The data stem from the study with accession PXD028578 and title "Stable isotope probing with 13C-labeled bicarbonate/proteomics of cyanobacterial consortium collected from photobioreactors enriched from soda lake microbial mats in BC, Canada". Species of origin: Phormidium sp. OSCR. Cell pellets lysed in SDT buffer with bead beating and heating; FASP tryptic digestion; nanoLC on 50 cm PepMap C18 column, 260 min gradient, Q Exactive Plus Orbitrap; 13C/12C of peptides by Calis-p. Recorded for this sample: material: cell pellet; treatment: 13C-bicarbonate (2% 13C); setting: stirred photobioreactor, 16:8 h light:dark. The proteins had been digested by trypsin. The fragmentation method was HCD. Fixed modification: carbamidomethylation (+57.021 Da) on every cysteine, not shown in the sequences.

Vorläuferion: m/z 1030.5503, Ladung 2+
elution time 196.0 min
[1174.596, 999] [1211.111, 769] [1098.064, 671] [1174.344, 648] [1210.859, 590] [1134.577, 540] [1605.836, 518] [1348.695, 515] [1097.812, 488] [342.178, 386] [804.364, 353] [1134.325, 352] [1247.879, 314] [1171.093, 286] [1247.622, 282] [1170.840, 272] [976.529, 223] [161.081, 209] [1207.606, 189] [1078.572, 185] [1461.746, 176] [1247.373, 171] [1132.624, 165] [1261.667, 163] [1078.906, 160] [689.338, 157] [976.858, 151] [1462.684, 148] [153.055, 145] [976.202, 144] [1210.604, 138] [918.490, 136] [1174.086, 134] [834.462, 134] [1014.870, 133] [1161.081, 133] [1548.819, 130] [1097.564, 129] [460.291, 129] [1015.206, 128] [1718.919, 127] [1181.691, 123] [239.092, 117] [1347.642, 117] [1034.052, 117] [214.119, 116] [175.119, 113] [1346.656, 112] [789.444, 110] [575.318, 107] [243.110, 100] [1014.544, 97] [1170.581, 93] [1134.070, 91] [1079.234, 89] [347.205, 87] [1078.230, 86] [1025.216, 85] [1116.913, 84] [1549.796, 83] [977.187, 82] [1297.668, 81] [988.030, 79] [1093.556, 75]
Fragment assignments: 175.119 (y1); 214.119 (b2); 342.178 (b3); 347.205 (y3); 460.291 (y4); 575.318 (y5); 789.444 (y7); 918.490 (y8); 1014.544 (y9-NH3); 1132.624 (y10); 1261.667 (y11); 1348.695 (y12); 1548.819 (y14); 1605.836 (y15); 1718.919 (y16)
Suggested sequence: VNQIGSLSETLETIDLATR
ID confidence: almost certain
Modified residues: none
Precursor error: +3.1 ppm
Backbone bonds with an ion: 13 of 18
Order not shown by the fragments: V1-N2, S6-L7, T10-L11, T13-I14, A17-T18